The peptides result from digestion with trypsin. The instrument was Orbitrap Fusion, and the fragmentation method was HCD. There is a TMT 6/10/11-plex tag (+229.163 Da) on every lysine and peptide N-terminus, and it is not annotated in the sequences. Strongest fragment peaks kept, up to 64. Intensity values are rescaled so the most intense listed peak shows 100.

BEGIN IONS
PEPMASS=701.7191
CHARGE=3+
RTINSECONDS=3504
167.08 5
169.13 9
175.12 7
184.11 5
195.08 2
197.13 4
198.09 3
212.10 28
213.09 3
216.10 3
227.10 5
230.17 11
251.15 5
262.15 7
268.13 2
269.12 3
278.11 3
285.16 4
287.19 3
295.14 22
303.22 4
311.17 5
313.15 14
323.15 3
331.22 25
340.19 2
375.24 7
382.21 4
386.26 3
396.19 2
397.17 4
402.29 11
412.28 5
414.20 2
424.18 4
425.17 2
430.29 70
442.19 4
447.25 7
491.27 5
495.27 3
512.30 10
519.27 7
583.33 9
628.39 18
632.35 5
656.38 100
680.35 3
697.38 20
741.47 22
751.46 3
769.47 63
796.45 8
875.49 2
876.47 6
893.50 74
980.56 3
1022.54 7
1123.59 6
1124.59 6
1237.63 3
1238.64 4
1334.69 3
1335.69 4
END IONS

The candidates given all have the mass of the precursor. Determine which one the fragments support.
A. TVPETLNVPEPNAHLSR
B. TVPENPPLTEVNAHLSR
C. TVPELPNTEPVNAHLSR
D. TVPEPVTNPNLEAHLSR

Option C, TVPELPNTEPVNAHLSR.

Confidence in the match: secure
Assigned peaks: 175.12 (y1) | 262.15 (y2) | 375.24 (y3) | 512.30 (y4) | 583.33 (y5) | 697.38 (y6) | 796.45 (y7) | 893.50 (y8) | 447.25 (y8 2+) | 1022.54 (y9) | 1123.59 (y10) | 1237.63 (y11) | 1334.69 (y12) | 331.22 (b1) | 430.29 (b2) | 656.38 (b4) | 769.47 (b5) | 980.56 (b7) | 495.27 (y4-NH3) | 680.35 (y6-NH3) | 340.19 (y6-H2O 2+) | 875.49 (y8-H2O) | 876.47 (y8-NH3) | 412.28 (b2-H2O) | 751.46 (b5-H2O) | 303.22 (a1) | 402.29 (a2) | 628.39 (a4) | 741.47 (a5) | 169.13 (internal VP-CO) | 184.11 (internal PN-CO) | 197.13 (internal VP) | 198.09 (internal NT-H2O) | 212.10 (internal PN) | 216.10 (internal NT) | 227.10 (internal PE) | 251.15 (internal HL) | 285.16 (internal VNA) | 295.14 (internal PNT-H2O) | 311.17 (internal PVN) | 313.15 (internal PNT) | 323.15 (internal NAH) | 382.21 (internal PVNA) | 442.19 (internal PNTE) | 519.27 (internal PVNAH) | 632.35 (internal PVNAHL) | 230.17 (cleaved tag) | 1124.59 (y10 isotope) | 1238.64 (y11 isotope) | 1335.69 (y12 isotope)